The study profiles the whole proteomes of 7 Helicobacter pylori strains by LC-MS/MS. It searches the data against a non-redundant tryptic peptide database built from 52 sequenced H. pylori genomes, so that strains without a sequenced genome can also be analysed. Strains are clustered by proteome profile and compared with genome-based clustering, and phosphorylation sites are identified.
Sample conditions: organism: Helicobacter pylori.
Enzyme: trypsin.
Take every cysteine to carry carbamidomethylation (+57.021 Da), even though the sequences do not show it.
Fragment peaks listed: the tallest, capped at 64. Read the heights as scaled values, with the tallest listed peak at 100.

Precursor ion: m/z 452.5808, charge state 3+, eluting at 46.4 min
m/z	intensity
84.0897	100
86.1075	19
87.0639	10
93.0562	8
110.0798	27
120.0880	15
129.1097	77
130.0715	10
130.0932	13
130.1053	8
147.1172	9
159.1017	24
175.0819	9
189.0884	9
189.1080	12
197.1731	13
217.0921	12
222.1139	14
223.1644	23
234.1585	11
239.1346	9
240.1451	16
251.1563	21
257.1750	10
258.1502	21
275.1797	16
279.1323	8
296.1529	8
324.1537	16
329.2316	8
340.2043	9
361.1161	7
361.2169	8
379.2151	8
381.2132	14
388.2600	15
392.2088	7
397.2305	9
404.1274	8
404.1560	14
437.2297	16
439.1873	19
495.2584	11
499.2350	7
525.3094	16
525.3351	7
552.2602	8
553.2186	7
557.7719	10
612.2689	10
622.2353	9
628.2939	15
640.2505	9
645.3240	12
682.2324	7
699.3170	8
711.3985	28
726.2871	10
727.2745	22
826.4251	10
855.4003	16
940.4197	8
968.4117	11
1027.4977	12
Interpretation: KLSSNDWHIQK, 90%
Formula: C60H94N18O18
Calculated mass: 1354.6993 Da
Mass error: +15.6 ppm
Bonds covered: 6 of 10
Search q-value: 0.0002
Measured neutral mass: 1354.721 Da
Peaks accounted for:
84.0897	100	unknown
86.1075	19	unknown
87.0639	10	unknown
93.0562	8	unknown
110.0798	27	unknown
120.0880	15	unknown
129.1097	77	unknown
130.0715	10	unknown
130.0932	13	unknown
130.1053	8	unknown
147.1172	9	unknown
159.1017	24	unknown
175.0819	9	unknown
189.0884	9	unknown
189.1080	12	unknown
197.1731	13	unknown
217.0921	12	unknown
222.1139	14	unknown
223.1644	23	unknown
234.1585	11	unknown
239.1346	9	unknown
240.1451	16	unknown
251.1563	21	unknown
257.1750	10	unknown
258.1502	21	y2-NH3
275.1797	16	unknown
279.1323	8	unknown
296.1529	8	unknown
324.1537	16	unknown
329.2316	8	unknown
340.2043	9	unknown
361.1161	7	unknown
361.2169	8	unknown
379.2151	8	unknown
381.2132	14	unknown
388.2600	15	y3
392.2088	7	unknown
397.2305	9	unknown
404.1274	8	unknown
404.1560	14	unknown
437.2297	16	unknown
439.1873	19	unknown
495.2584	11	unknown
499.2350	7	unknown
525.3094	16	y4
525.3351	7	unknown
552.2602	8	unknown
553.2186	7	unknown
557.7719	10	y9^2+
612.2689	10	unknown
622.2353	9	unknown
628.2939	15	b6-NH3
640.2505	9	unknown
645.3240	12	b6
682.2324	7	unknown
699.3170	8	unknown
711.3985	28	y5
726.2871	10	unknown
727.2745	22	unknown
826.4251	10	y6
855.4003	16	unknown
940.4197	8	unknown
968.4117	11	unknown
1027.4977	12	y8